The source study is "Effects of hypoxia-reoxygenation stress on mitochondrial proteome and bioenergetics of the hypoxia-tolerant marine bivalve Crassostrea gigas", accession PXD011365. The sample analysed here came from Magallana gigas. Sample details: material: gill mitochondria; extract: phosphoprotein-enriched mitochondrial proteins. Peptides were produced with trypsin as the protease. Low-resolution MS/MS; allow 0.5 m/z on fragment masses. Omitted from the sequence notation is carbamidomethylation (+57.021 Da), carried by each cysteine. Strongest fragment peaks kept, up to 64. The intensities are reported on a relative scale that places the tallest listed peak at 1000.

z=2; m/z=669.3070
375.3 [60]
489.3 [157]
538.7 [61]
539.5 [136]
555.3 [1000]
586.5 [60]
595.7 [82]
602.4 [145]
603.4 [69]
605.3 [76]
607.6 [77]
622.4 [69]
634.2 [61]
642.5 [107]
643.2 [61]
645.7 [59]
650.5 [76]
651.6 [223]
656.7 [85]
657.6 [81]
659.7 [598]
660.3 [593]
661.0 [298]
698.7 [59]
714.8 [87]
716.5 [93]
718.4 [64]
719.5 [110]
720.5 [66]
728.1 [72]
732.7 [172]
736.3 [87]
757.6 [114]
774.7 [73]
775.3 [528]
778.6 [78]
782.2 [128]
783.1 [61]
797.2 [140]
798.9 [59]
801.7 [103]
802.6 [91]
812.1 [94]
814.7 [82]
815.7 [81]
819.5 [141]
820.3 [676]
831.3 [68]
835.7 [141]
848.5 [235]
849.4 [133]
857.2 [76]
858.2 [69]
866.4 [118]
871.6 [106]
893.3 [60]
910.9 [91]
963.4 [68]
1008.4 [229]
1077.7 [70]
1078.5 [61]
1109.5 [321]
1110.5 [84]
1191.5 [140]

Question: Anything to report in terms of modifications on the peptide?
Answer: None to report.

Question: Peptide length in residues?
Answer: It contains 11 residues.

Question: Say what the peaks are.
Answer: y3 +DIK 375.3, y4 +N 489.3, y5 +L 602.4, y7 +DM 848.5, y8 +C 1008.4, y9 +T 1109.5, y9++ 555.3, b5 605.3, b6 +M 736.3, b8 +LN 963.4, b9 +D 1078.5, b10 +I 1191.5, b6-H2O 718.4, prec-H2O++ 660.3, y5 M+1 603.4, y9 M+1 1110.5

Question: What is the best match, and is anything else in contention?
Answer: DITCDMLNDIK
Confidence in the match: 0.99

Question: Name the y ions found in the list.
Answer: y3, y4, y5, y7, y8 and y9.

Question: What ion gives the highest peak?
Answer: The peak at m/z 555.3 is the ion y9++, which here means the last 9 residues (TCDMLNDIK), charge 2+.